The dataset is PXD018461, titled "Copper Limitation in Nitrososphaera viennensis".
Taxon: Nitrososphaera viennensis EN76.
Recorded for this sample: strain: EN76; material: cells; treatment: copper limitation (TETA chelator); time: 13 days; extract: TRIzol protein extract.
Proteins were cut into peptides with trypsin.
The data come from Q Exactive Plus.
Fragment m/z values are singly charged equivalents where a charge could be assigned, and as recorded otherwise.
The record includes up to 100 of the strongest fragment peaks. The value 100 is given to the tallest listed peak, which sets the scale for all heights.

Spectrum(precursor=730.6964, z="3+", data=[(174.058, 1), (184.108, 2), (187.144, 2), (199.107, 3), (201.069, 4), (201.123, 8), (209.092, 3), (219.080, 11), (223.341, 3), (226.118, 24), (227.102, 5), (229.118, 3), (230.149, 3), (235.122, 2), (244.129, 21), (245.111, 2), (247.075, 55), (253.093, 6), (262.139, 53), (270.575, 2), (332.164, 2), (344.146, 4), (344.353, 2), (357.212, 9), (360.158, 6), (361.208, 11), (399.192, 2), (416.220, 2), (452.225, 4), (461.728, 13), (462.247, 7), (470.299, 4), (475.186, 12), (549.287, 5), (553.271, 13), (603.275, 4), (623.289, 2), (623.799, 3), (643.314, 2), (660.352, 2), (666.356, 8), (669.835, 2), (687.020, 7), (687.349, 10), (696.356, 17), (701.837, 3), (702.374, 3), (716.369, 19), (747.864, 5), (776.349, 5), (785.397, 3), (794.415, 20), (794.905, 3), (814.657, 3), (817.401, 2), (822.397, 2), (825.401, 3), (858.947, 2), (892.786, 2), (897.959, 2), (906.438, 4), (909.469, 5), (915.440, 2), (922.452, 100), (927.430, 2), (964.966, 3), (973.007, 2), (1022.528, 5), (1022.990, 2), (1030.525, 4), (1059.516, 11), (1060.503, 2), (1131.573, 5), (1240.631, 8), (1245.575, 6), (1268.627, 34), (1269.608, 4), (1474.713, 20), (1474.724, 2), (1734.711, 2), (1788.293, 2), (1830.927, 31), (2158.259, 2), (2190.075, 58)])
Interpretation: MDIDKITKGEHPEFSTVDK
Posterior probability: 99%
PTMs: none | Explained intensity: 81% | Bond coverage: 15 of 18 | Neutral mass: 2189.067 Da | Residues whose order the peaks leave open: G9-E10, S15-T16, D18-K19
Assignments: [(262.139, "y2"), (361.208, "y3"), (549.287, "y5"), (696.356, "y6"), (825.401, "y7"), (922.452, "y8"), (461.728, "y8++"), (1059.516, "y9"), (1245.575, "y11"), (623.289, "y11++"), (1474.713, "y13"), (794.415, "y14++"), (1830.927, "y16"), (687.020, "y18+++"), (247.075, "b2"), (360.158, "b3"), (475.186, "b4"), (603.275, "b5"), (716.369, "b6"), (817.401, "b7"), (1131.573, "b10"), (1268.627, "b11"), (747.864, "b13++"), (915.440, "b16++"), (964.966, "b17++"), (244.129, "y2-H2O"), (245.111, "y2-NH3"), (785.397, "y14-H2O++"), (906.438, "b16-H2O++"), (219.080, "a2"), (332.164, "a3"), (1240.631, "a11"), (2190.075, "prec"), (199.107, "internal PE-CO"), (201.123, "internal TV"), (209.092, "internal PE-H2O"), (227.102, "internal PE"), (229.118, "internal DI"), (230.149, "internal TK"), (344.146, "internal DID"), (357.212, "internal IDK"), (452.225, "internal KGEH"), (470.299, "internal IDKI"), (687.349, "y18+++ iso1")]